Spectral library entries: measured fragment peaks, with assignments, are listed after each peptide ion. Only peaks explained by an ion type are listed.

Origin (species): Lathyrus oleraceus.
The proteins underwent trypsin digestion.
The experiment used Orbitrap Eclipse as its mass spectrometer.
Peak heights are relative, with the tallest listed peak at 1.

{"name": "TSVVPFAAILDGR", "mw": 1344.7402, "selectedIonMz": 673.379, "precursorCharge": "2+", "peak_list": {"120.080": [0.20, "immonium F"], "161.091": [0.03, "a2"], "175.118": [0.04, "y1"], "189.086": [0.03, "b2"], "197.128": [0.04, "internal-VP"], "217.134": [0.04, "internal-PF-CO"], "232.140": [0.13, "y2"], "245.128": [0.03, "internal-PF"], "270.144": [0.41, "b3-H2O"], "288.155": [0.10, "b3"], "480.270": [0.14, "y9^2+"], "573.335": [0.05, "y5"], "644.371": [0.05, "y6"], "715.409": [0.09, "y7"], "862.476": [0.04, "y8"], "942.509": [0.03, "y9-NH3"], "959.531": [1.00, "y9"], "1058.600": [0.08, "y10"], "1157.657": [0.04, "y11"]}}
Chance of being right: 99%

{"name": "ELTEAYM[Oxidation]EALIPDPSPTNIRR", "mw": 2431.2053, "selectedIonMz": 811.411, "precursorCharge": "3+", "peak_list": {"136.076": [0.04, "immonium Y"], "175.119": [0.05, "y1"], "199.108": [0.04, "internal-PT"], "203.103": [0.03, "internal-TE-CO"], "213.087": [0.04, "internal-PD"], "215.139": [0.25, "a2"], "225.123": [0.05, "b2-H2O"], "231.098": [0.08, "internal-TE"], "243.134": [0.06, "b2"], "302.135": [0.07, "internal-TEA"], "326.172": [0.11, "b3-H2O"], "348.123": [0.03, "internal-M[Oxidation]EA"], "378.728": [0.04, "y6^2+"], "455.214": [0.05, "b4-H2O"], "461.207": [0.03, "internal-M[Oxidation]EAL"], "461.765": [0.03, "y8-H2O^2+"], "470.771": [1.00, "y8^2+"], "511.186": [0.03, "internal-EAYM[Oxidation]"], "526.251": [0.07, "b5-H2O"], "576.810": [0.26, "y10^2+"], "633.352": [0.09, "y11^2+"], "689.315": [0.03, "b6-H2O"], "689.896": [0.09, "y12^2+"], "725.412": [0.12, "y13^2+"], "789.934": [0.15, "y14^2+"], "831.450": [0.07, "y15-CH4SO^2+"], "863.452": [0.15, "y15^2+"], "912.983": [0.13, "y16-CH4SO^2+"], "923.503": [0.05, "y8-NH3"], "940.531": [0.52, "y8"], "944.984": [0.20, "y16^2+"], "948.502": [0.08, "y17-CH4SO^2+"], "949.002": [0.11, "y17-CH4SO^2+ 13C"], "980.500": [0.16, "y17^2+"], "1013.022": [0.06, "y18-CH4SO^2+"], "1045.021": [0.11, "y18^2+"], "1063.546": [0.09, "y19-CH4SO^2+"], "1064.047": [0.13, "y19-CH4SO^2+ 13C"], "1095.546": [0.17, "y19^2+"], "1135.585": [0.05, "y10-NH3"], "1152.606": [0.06, "y10"]}}
Chance of being right: 99%

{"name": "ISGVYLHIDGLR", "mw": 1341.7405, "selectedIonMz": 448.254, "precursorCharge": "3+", "peak_list": {"110.071": [0.20, "immonium H"], "136.075": [0.57, "immonium Y"], "173.128": [0.19, "a2"], "175.119": [0.17, "y1"], "201.123": [0.09, "b2"], "226.119": [0.23, "internal-SGV-H2O"], "244.129": [0.42, "internal-SGV"], "320.161": [0.11, "internal-GVY"], "345.225": [0.50, "y3"], "355.701": [0.49, "y6^2+"], "357.212": [0.09, "b4"], "407.193": [0.10, "internal-SGVY"], "412.244": [0.15, "y7^2+"], "414.214": [0.08, "internal-YLH"], "460.253": [0.26, "y4"], "493.775": [0.24, "y8^2+"], "571.820": [0.12, "y10^2+"], "573.336": [0.55, "y5"], "615.336": [0.27, "y11^2+"], "710.395": [1.00, "y6"], "823.479": [0.46, "y7"], "986.541": [0.38, "y8"]}}
Chance of being right: 99%